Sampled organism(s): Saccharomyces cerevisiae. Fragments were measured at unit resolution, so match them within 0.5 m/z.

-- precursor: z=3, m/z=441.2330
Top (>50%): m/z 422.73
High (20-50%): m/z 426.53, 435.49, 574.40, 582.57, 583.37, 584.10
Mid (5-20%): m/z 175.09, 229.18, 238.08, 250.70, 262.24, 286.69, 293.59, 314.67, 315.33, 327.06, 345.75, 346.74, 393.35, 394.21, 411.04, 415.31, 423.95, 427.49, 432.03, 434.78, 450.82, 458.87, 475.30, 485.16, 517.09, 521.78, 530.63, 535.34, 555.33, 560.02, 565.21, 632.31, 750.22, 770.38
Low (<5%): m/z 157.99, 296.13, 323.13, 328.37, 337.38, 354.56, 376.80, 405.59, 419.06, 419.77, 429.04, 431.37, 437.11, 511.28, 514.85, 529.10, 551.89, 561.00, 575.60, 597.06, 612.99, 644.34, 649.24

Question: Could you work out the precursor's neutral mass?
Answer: It comes to 1320.677 Da, via (m/z − 1.00728) × 3.

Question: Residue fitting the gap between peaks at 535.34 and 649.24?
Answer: Delta = 113.90; match: asparagine (N) (residue mass 114.04).

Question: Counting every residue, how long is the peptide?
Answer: 9 residues in total.

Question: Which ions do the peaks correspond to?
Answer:
435.49,precursor-H2O+++
574.40,b8++
286.69,b3++
535.34,y4
394.21,b5++
750.22,y6
229.18,b2++
565.21,b8-H2O++
175.09,y1
262.24,y2
649.24,y5
511.28,y8++

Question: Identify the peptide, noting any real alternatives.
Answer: (tmt)-ARDTNLC(cam)SR (prob. 0.99)

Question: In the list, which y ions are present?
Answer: y1, y2, y4, y5, y6 and y8.

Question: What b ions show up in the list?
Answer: b2, b3, b5 and b8.